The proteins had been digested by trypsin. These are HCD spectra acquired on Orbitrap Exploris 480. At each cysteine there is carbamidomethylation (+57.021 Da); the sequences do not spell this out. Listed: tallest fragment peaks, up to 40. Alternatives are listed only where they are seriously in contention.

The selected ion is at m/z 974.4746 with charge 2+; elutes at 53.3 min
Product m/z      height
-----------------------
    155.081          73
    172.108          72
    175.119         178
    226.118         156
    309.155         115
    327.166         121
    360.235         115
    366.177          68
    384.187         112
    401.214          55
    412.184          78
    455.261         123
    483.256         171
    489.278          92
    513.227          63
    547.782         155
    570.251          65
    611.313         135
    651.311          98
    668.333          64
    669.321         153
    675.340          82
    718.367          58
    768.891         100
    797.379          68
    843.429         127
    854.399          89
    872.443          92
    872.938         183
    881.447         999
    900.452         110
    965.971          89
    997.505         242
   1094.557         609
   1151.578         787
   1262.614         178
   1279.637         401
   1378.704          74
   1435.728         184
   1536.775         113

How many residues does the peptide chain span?
A total of 21 residues.

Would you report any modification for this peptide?
No.

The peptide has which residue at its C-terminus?
R, that is, arginine.

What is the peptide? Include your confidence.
{"GEPGATGVQGPPGPAGEEGKR": "very strong, 99%"}

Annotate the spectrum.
{"y19++": 881.447, "y12+": 1151.578, "y11+": 1094.557, "y13+": 1279.637, "y10+": 997.505, "y15+": 1435.728, "y19-NH3++": 872.938, "y13-NH3+": 1262.614, "y1+": 175.119, "internal PGATGV": 483.256, "internal PGA": 226.118, "y11++": 547.782, "b8+": 669.321, "y8+": 843.429, "internal PGAT": 327.166, "internal GPPG": 309.155, "y3+": 360.235, "y16+": 1536.775, "a5+": 384.187, "y9+": 900.452, "y16++": 768.891, "b8-H2O+": 651.311, "y4+": 489.278, "y19-H2O++": 872.443, "b10+": 854.399, "p-NH3++": 965.971, "y6+": 675.340, "b5+": 412.184, "y14+": 1378.704, "internal PG": 155.081, "b9+": 797.379, "b7+": 570.251, "b6+": 513.227, "y15++": 718.367}

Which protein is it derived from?
Collagen alpha-1(I) chain (Col1a1, P11087), residues 438 to 458.

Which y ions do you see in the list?
y1, y3, y4, y6, y8, y9, y10, y11, y12, y13, y14, y15, y16 and y19.

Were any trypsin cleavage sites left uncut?
1, on the C-terminal side of K20.